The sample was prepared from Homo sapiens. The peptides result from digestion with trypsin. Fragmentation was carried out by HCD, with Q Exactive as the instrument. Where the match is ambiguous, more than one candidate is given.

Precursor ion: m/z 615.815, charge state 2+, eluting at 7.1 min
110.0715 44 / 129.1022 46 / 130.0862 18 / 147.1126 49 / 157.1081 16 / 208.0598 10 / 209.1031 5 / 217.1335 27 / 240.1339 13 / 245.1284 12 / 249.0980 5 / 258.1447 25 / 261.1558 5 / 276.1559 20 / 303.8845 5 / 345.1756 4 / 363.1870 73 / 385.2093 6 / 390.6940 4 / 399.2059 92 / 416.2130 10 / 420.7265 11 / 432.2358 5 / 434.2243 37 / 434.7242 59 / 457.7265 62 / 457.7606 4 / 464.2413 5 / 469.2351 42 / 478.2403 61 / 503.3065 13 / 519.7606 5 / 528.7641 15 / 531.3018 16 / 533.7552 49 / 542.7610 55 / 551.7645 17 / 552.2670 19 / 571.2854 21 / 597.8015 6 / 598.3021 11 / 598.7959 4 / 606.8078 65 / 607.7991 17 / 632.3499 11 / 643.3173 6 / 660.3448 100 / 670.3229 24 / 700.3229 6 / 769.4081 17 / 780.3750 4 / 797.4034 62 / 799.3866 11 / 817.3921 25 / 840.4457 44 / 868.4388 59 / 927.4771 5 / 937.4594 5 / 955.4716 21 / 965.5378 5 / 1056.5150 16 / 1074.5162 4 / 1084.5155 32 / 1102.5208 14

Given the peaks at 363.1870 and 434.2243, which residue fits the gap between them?
The two peaks differ by 71.0373; this matches alanine (A), residue mass 71.0371.

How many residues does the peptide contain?
Residue count: 10.

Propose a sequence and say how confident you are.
{"RQFVEHASEK": "confident"}

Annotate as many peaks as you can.
147.1126: y1 +K; 276.1559: y2 +E; 363.1870: y3 +S; 434.2243: y4 +A; 571.2854: y5 +H; 700.3229: y6 +E; 799.3866: y7 +V; 1074.5162: y9 +QF; 432.2358: b3 +RQF; 531.3018: b4 +V; 660.3448: b5 +E; 797.4034: b6 +H; 399.2059: b6 2+; 868.4388: b7 +A; 434.7242: b7 2+; 955.4716: b8 +S; 478.2403: b8 2+; 1084.5155: b9 +E; 542.7610: b9 2+; 129.1022: y1-H2O; 130.0862: y1-NH3; 258.1447: y2-H2O; 345.1756: y3-H2O; 416.2130: y4-H2O; 1056.5150: y9-H2O; 643.3173: b5-NH3; 780.3750: b6-NH3; 390.6940: b6-NH3 2+; 937.4594: b8-H2O; 469.2351: b8-H2O 2+; 533.7552: b9-H2O 2+; 503.3065: a4; 632.3499: a5; 769.4081: a6; 840.4457: a7; 927.4771: a8; 606.8078: p-H2O 2+; 209.1031: internal HA; 110.0715: imm. H

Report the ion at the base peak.
At m/z 660.3448 the ion is b5, which denotes the first 5 residues (RQFVE), charge 1+.

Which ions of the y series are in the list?
y1, y2, y3, y4, y5, y6, y7 and y9.

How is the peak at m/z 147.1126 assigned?
m/z 147.1126 is identified as y1, representing the last residue (K), charge 1+.

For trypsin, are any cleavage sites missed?
Total missed: 1 (after R1).